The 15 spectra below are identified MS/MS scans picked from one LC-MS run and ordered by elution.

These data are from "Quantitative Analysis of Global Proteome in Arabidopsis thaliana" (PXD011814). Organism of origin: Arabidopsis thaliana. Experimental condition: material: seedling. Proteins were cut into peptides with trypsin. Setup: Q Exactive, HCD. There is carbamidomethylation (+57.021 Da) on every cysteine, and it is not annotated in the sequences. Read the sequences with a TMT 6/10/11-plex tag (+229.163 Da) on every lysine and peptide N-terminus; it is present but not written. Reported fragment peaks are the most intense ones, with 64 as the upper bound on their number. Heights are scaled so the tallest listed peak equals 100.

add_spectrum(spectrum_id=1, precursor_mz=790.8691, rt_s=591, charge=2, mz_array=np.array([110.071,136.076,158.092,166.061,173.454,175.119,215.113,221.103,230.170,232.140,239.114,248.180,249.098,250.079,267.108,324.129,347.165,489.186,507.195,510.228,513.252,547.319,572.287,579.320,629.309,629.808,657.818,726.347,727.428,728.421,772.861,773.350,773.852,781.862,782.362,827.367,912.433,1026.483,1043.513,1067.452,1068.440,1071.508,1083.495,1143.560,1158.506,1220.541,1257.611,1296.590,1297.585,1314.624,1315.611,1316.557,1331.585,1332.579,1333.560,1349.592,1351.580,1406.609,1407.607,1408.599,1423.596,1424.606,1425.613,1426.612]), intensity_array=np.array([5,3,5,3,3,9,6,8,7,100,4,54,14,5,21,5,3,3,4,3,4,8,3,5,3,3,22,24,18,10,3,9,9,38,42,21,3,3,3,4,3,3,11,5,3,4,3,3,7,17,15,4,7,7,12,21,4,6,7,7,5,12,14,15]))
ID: EHGNSPGYYDGR
Match confidence: 0.90
PTMs: only the fixed ones | Elemental formula: C65[13C]4H98N19[15N]O23
Interpreted peaks: imm H 110.071; imm Y 136.076; y1-NH3 158.092; y1 175.119; y2-NH3 215.113; intact tag 230.170; y2 232.140; y3 347.165; y4 510.228; prec-H2O++ 781.862; prec-NH3++ 782.362; y7 827.367; a8 1043.513; y10-H2O 1067.452; y10-NH3 1068.440; b8 1071.508; b10-H2O 1331.585; b10-NH3 1332.579; b10 1349.592; b11 1406.609; b11 13C 1407.607; b11 13C2 1408.599

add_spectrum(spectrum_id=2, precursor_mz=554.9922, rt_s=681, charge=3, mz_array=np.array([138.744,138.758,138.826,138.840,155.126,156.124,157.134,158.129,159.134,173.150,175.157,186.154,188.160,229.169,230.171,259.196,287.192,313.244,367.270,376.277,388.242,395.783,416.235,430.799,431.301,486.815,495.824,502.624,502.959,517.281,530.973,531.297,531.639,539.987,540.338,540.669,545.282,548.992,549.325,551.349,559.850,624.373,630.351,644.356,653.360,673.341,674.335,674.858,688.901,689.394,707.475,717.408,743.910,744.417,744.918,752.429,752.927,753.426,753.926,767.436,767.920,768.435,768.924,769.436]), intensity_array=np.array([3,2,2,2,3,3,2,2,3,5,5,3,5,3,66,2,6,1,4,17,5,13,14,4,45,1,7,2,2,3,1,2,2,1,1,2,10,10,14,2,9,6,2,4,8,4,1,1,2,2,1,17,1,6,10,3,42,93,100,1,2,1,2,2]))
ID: GEEQEAGKK
Match confidence: 0.99
PTMs: only the fixed ones | Elemental formula: C63[13C]12H126N15[15N]3O23
Interpreted peaks: intact tag 230.171; a1 259.196; b1 287.192; y2++ 367.270; y1 376.277; a2 388.242; y3++ 395.783; b2 416.235; y4++ 431.301; y5-H2O++ 486.815; y5++ 495.824; a3 517.281; b3 545.282; prec-H2O+++ 548.992; prec-NH3+++ 549.325; y6++ 559.850; y7++ 624.373; b8++ 644.356; b4 673.341; y8++ 688.901

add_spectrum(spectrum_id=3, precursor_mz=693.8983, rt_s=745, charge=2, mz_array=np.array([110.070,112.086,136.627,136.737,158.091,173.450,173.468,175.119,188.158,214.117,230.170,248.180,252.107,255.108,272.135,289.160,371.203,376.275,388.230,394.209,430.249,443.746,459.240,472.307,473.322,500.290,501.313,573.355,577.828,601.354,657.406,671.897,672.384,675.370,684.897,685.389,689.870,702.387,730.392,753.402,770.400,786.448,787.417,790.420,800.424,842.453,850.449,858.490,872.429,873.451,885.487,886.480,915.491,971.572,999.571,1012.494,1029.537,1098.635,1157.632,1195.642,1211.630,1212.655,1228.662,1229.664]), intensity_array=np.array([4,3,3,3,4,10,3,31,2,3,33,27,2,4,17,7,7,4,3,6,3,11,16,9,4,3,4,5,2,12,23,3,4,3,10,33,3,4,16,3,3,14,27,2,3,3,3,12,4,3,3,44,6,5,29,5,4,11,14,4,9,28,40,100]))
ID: EEIERLVNR
Match confidence: 0.99
PTMs: only the fixed ones | Elemental formula: C56[13C]4H104N17[15N]O19
Interpreted peaks: imm R-NH3 112.086; y1-NH3 158.091; y1 175.119; int(VN) 214.117; intact tag 230.170; y2-NH3 272.135; y2 289.160; y3-NH3 371.203; y3 388.230; b5++ 443.746; b6++ 500.290; y4 501.313; a3 573.355; y5 657.406; prec-H2O++ 684.897; prec-NH3++ 685.389; a4 702.387; b4 730.392; y6 786.448; a5 858.490; b5 886.480; a6 971.572; b6 999.571; b7 1098.635; b8-NH3 1195.642; b8 1212.655

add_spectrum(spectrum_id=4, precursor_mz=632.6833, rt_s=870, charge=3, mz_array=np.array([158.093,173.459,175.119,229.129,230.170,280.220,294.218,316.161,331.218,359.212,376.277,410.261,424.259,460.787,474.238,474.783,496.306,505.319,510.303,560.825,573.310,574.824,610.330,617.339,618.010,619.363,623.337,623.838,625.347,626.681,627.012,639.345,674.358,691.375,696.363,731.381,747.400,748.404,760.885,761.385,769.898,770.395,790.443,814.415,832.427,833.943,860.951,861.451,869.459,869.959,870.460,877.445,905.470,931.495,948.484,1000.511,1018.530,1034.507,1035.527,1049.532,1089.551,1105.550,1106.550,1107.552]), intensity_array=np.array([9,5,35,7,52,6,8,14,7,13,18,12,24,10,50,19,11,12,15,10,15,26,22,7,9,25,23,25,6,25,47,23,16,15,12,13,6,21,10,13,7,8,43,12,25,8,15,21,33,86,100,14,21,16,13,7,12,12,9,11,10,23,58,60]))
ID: KMETAEENEK
Match confidence: 0.99
PTMs: only the fixed ones | Elemental formula: C72[13C]12H141N16[15N]3O27S
Interpreted peaks: intact tag 230.170; b1++ 294.218; y1 376.277; b3++ 424.259; b4++ 474.783; y2 505.319; b5++ 510.303; b6++ 574.824; y3 619.363; prec-H2O+++ 626.681; prec-NH3+++ 627.012; b7++ 639.345; b8++ 696.363; y4-NH3 731.381; y4 748.404; b9++ 760.885; b9++ 13C 761.385; y5 877.445; y6 948.484; y7 1049.532

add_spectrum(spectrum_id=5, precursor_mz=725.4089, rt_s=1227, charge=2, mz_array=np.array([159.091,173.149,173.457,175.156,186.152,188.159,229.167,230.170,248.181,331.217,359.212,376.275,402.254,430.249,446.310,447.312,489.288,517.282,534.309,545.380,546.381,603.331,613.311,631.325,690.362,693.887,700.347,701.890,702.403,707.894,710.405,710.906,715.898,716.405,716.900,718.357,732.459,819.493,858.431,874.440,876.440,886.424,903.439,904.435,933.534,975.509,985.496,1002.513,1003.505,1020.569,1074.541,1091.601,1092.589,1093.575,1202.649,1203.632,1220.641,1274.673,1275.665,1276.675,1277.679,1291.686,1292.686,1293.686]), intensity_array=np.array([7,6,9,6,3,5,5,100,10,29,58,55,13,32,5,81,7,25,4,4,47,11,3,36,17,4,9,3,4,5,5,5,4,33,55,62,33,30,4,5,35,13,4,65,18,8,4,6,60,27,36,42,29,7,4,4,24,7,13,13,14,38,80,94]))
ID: EASNSWVAK
Match confidence: 0.99
PTMs: only the fixed ones | Elemental formula: C59[13C]8H106N14[15N]2O19
Interpreted peaks: imm W 159.091; intact tag 230.170; a1 331.217; b1 359.212; y1 376.275; a2 402.254; b2 430.249; y2 447.312; a3 489.288; b3 517.282; y3 546.381; a4 603.331; b4-H2O 613.311; b4 631.325; a5 690.362; b5-H2O 700.347; prec-H2O++ 716.405; prec-NH3++ 716.900; b5 718.357; y4 732.459; y5 819.493; a6 876.440; b6-H2O 886.424; b6 904.435; y6 933.534; a7 975.509; b7-H2O 985.496; b7 1003.505; y7 1020.569; b8 1074.541; y8 1091.601

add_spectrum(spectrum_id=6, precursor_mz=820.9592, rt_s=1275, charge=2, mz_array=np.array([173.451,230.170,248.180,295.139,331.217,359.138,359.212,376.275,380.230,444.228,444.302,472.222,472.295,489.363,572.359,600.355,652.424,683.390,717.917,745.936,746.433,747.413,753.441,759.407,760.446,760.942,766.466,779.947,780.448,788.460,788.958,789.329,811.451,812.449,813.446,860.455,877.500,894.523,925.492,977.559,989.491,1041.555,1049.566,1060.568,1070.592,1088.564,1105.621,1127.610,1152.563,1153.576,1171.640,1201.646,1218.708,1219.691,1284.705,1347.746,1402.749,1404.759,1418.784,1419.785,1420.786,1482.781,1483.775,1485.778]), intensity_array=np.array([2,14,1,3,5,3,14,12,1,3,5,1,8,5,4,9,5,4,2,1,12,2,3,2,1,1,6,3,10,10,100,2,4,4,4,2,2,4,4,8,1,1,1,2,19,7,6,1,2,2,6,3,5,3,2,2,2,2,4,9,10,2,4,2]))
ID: EIQM(+15.99)QNYLK
Match confidence: 0.99
PTMs: oxidation on M4 | Elemental formula: C67[13C]8H123N15[15N]2O21S
Interpreted peaks: intact tag 230.170; a1 331.217; b1 359.212; y1 376.275; a2 444.302; b2 472.295; y2 489.363; a3 572.359; b3 600.355; y3 652.424; b4-CH4SO 683.390; y4 766.466; prec-CH4SO++ 788.958; b5-CH4SO 811.451; prec-NH3++ 812.449; y5-NH3 877.500; y5 894.523; b6-CH4SO 925.492; y6-CH4SO 977.559; b6 989.491; y6 1041.555; y7-CH4SO 1105.621; b7 1152.563; b7 13C 1153.576; b8-CH4SO 1201.646; y8-CH4SO 1218.708

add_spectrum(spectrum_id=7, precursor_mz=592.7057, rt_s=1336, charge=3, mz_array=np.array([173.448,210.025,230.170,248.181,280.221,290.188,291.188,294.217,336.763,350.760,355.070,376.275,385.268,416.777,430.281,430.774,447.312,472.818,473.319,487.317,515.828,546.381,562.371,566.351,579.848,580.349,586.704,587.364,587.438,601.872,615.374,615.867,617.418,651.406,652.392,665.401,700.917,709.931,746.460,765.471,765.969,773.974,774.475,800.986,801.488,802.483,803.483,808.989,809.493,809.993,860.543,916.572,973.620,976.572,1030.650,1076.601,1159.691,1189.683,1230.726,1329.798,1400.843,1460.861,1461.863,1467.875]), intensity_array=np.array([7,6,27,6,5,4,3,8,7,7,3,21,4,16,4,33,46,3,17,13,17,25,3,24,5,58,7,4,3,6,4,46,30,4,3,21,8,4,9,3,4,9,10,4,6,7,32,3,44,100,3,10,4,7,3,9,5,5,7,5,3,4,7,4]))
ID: KLCLGEAVAK
Match confidence: 0.99
PTMs: only the fixed ones | Elemental formula: C71[13C]12H145N16[15N]3O20S
Interpreted peaks: intact tag 230.170; b1++ 294.217; b2++ 350.760; y1 376.275; b3++ 430.774; y2 447.312; b4++ 487.317; b5++ 515.828; y3 546.381; b6++ 580.349; prec-H2O+++ 586.704; b7++ 615.867; y4 617.418; b8++ 665.401; b9++ 700.917; y5 746.460; y6 803.483; b3 860.543; y7 916.572; b4 973.620; b5 1030.650; y8 1076.601; b6 1159.691; y9 1189.683; b7 1230.726; b8 1329.798; b9 1400.843

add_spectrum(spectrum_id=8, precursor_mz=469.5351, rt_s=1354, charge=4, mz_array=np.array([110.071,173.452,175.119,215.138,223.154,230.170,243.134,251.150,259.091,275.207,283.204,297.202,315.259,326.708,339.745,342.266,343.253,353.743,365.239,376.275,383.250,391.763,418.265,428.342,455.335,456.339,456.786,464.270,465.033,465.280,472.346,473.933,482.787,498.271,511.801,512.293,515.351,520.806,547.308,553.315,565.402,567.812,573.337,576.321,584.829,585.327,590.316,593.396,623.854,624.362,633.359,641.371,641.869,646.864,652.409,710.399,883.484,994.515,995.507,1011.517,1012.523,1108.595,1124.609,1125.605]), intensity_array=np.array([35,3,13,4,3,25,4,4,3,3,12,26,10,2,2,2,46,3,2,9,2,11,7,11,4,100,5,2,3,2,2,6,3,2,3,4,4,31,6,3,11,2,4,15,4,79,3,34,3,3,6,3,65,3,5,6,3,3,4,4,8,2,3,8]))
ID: LLHLEEELHKR
Match confidence: 0.99
PTMs: only the fixed ones | Elemental formula: C79[13C]8H145N21[15N]2O22
Interpreted peaks: imm H 110.071; y1 175.119; int(LE-CO) 215.138; int(LH-CO) 223.154; intact tag 230.170; int(LE) 243.134; int(LH) 251.150; int(EE) 259.091; b3++ 297.202; a1 315.259; y3-NH3++ 326.708; b1 343.253; b4++ 353.743; y4-NH3++ 383.250; y4++ 391.763; b5++ 418.265; a2 428.342; b2 456.339; prec-H2O++++ 465.033; prec-NH3++++ 465.280; y9+++ 473.933; b6++ 482.787; y6-H2O++ 511.801; y6-NH3++ 512.293; y2-NH3 515.351; y6++ 520.806; b7++ 547.308; a3 565.402; y7-H2O++ 576.321; y7++ 585.327; b3 593.396; y8-NH3++ 633.359; y8++ 641.869; y3-NH3 652.409; y9++ 710.399

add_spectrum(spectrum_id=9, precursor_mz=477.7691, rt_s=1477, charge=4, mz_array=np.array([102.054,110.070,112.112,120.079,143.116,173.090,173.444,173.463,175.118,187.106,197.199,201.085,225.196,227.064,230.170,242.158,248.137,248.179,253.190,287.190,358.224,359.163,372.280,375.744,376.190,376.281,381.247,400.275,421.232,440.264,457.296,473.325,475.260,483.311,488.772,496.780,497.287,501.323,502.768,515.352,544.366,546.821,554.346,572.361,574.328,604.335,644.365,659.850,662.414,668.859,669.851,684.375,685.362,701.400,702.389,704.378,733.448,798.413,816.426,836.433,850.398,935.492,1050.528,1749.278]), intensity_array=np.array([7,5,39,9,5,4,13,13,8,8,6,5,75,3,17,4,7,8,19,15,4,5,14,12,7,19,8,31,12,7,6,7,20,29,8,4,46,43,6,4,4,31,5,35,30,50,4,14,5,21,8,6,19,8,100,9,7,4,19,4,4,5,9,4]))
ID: GLTAEDVNEAFRK
Match confidence: 0.99
PTMs: only the fixed ones | Elemental formula: C78[13C]8H140N20[15N]2O26
Interpreted peaks: imm E 102.054; imm F 120.079; int(TA) 173.090; int(AE) 201.085; intact tag 230.170; b1 287.190; a2 372.280; y4++ 375.744; y1 376.281; b2 400.275; y5++ 440.264; a3 473.325; b3-H2O 483.311; y6-NH3++ 488.772; y6++ 497.287; b3 501.323; y2-NH3 515.352; a4 544.366; y7++ 546.821; b4-H2O 554.346; b4 572.361; y8++ 604.335; y9-H2O++ 659.850; y3-NH3 662.414; y9++ 668.859; b5 701.400; y10++ 704.378; y4-NH3 733.448; b6-H2O 798.413; b6 816.426

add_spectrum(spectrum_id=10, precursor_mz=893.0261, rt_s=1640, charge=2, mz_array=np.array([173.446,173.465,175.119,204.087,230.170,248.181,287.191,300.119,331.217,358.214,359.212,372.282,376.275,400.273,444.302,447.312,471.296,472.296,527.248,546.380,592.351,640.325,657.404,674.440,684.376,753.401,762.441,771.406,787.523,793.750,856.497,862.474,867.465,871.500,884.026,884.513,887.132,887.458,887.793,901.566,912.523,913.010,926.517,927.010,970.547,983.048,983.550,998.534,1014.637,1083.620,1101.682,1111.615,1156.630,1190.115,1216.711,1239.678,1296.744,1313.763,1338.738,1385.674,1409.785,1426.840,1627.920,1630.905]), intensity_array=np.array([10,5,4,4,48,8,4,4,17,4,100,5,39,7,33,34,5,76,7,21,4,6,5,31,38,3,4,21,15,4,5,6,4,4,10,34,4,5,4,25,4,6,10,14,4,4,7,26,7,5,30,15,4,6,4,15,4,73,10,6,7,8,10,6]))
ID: EIPDSINIQVAK
Match confidence: 0.99
PTMs: only the fixed ones | Elemental formula: C74[13C]8H139N17[15N]2O24
Interpreted peaks: intact tag 230.170; int(PDS) 300.119; a1 331.217; b1 359.212; y1 376.275; a2 444.302; y2 447.312; b2 472.296; int(PDSIN) 527.248; y3 546.380; int(PDSINI) 640.325; y4 674.440; b4 684.376; b5-H2O 753.401; b5 771.406; y5 787.523; prec-H2O++ 884.026; prec-NH3++ 884.513; y6 901.566; b7 998.534; a8 1083.620; y8 1101.682; b8 1111.615; y9 1216.711; b9 1239.678; y10-NH3 1296.744; y10 1313.763; b10 1338.738; b11 1409.785; y11 1426.840

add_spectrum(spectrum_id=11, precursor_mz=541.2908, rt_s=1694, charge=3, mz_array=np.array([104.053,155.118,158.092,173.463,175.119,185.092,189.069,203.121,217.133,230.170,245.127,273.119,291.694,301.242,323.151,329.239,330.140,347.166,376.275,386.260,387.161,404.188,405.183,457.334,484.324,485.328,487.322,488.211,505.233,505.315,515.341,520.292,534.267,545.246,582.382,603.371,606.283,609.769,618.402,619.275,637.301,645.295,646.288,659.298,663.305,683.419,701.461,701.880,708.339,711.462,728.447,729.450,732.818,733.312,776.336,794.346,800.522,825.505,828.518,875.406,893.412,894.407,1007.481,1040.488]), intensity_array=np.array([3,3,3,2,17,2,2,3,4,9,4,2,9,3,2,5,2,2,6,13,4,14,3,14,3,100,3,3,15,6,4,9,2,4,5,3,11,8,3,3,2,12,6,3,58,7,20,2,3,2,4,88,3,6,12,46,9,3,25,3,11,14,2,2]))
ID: VGVPFVMGTTGGDR
Match confidence: 0.99
PTMs: only the fixed ones | Elemental formula: C68[13C]4H117N18[15N]O21S
Interpreted peaks: imm M 104.053; y1-NH3 158.092; y1 175.119; int(MG) 189.069; int(PF-CO) 217.133; intact tag 230.170; int(PF) 245.127; y2-NH3 273.119; a1 301.242; y7-H2O++ 323.151; b1 329.239; y3-NH3 330.140; y3 347.166; b2 386.260; y4-NH3 387.161; y4 404.188; a3 457.334; b3 485.328; y5-NH3 488.211; y5 505.233; b4 582.382; y6 606.283; y7-H2O 645.295; y7 663.305; b5 729.450; y8-H2O 776.336; y8 794.346; a6 800.522; b6 828.518; y9-H2O 875.406; y9 893.412; y10 1040.488

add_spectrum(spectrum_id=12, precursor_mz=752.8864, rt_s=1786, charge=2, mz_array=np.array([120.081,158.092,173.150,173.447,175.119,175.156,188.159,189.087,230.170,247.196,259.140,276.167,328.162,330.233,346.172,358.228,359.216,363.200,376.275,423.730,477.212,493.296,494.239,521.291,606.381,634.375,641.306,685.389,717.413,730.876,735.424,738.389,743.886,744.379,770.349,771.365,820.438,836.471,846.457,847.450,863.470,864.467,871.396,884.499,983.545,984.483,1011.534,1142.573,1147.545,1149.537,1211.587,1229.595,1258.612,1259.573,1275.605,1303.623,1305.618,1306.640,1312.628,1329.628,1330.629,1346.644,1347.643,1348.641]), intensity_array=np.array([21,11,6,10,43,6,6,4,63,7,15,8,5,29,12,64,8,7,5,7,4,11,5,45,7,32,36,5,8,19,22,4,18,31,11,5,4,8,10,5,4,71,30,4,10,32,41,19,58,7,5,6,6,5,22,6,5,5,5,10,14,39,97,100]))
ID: QYLTEFMSTR
Match confidence: 0.99
PTMs: only the fixed ones | Elemental formula: C64[13C]4H106N15[15N]O20S
Interpreted peaks: imm F 120.081; y1-NH3 158.092; y1 175.119; int(ST) 189.087; intact tag 230.170; y2-NH3 259.140; y2 276.167; a1 330.233; y3-NH3 346.172; b1 358.228; y3 363.200; y4-NH3 477.212; a2 493.296; y4 494.239; b2 521.291; a3 606.381; b3 634.375; y5 641.306; b4-H2O 717.413; b4 735.424; prec-H2O++ 743.886; prec-NH3++ 744.379; y6 770.349; a5 836.471; b5-H2O 846.457; b5 864.467; y7 871.396; a6 983.545; y8 984.483; b6 1011.534; b7 1142.573; y9 1147.545; b8-H2O 1211.587; b8 1229.595

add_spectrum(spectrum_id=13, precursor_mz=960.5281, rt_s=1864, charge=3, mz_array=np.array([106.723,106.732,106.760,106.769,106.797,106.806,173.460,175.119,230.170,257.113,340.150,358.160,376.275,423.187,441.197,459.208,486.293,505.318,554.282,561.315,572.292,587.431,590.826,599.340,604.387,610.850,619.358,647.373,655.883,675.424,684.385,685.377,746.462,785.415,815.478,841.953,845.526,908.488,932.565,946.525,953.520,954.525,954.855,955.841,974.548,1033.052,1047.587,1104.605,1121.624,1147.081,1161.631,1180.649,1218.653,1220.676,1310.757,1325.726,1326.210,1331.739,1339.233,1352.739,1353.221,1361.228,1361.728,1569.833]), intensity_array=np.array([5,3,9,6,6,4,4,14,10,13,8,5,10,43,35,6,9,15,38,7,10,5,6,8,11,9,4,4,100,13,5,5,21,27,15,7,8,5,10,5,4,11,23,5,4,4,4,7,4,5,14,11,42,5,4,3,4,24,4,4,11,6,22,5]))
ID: KEEEFVFSDIPERPVPSLFR
Match confidence: 0.99
PTMs: only the fixed ones | Elemental formula: C128[13C]8H209N29[15N]2O37
Interpreted peaks: y1 175.119; intact tag 230.170; y8++ 486.293; b5++ 561.315; b1 587.431; y10-NH3++ 590.826; y10++ 599.340; b6++ 610.850; y5 619.358; y11-NH3++ 647.373; y11++ 655.883; b7++ 684.385; b9++ 785.415; y7 815.478; b10++ 841.953; y16++ 953.520; prec-H2O+++ 954.525; prec-NH3+++ 954.855; b4 974.548; b13++ 1033.052; b5-NH3 1104.605; b5 1121.624; y19++ 1147.081; y10-NH3 1180.649; y11 1310.757; b19++ 1353.221; b9 1569.833

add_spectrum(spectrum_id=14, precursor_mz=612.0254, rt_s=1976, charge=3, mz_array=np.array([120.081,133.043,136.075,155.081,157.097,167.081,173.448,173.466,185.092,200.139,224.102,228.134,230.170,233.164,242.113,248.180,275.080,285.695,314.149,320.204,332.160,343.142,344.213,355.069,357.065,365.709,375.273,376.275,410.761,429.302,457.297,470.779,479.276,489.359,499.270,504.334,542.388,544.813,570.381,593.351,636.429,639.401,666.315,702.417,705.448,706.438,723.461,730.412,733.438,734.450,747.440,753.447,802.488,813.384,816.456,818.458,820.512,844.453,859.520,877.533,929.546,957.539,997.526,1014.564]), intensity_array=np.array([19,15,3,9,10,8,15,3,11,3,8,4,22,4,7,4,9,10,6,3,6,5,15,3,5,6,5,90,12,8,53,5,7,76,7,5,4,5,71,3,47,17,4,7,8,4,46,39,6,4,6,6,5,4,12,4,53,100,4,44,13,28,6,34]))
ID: NLLCNLGPSFIK
Match confidence: 0.99
PTMs: only the fixed ones | Elemental formula: C78[13C]8H142N18[15N]2O21S
Interpreted peaks: imm F 120.081; imm C(cam) 133.043; int(GP) 155.081; int(PS-CO) 157.097; int(PS-H2O) 167.081; int(PS) 185.092; int(NL-CO) 200.139; int(GPS-H2O) 224.102; int(NL) 228.134; intact tag 230.170; int(GPS) 242.113; int(CN) 275.080; int(PSF-H2O) 314.149; int(PSF) 332.160; b1 344.213; y1 376.275; y5++ 410.761; a2 429.302; b2 457.297; y2 489.359; a3 542.388; b3 570.381; y3 636.429; a4 702.417; y4-H2O 705.448; y4-NH3 706.438; y4 723.461; b4 730.412; a5 816.456; y5 820.512; b5 844.453; y6-H2O 859.520; y6 877.533; a6 929.546; b6 957.539; b7-NH3 997.526; b7 1014.564

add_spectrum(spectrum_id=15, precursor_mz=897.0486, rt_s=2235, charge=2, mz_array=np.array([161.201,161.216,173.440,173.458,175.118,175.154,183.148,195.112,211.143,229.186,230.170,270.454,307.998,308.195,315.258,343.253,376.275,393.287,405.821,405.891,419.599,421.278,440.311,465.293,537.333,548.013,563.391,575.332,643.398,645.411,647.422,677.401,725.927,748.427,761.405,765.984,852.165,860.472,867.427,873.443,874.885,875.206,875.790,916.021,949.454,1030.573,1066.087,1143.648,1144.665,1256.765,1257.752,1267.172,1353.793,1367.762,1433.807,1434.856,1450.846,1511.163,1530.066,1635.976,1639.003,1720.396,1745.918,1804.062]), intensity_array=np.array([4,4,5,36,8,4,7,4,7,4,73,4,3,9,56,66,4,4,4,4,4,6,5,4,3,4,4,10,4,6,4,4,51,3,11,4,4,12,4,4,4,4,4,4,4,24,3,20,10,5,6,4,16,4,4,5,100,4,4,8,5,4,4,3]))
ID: IPPIIGIVGEGLMVR
Match confidence: 0.99
PTMs: only the fixed ones | Elemental formula: C80[13C]4H146N19[15N]O20S
Interpreted peaks: y1 175.118; int(PI-CO) 183.148; int(PP) 195.112; int(PI) 211.143; intact tag 230.170; int(PPI) 308.195; a1 315.258; b1 343.253; b2 440.311; y5 575.332; y13++ 677.401; y14++ 725.927; y7 761.405; y8 860.472; y10 1030.573; y11 1143.648; y13 1353.793; y14-NH3 1433.807; y14 1450.846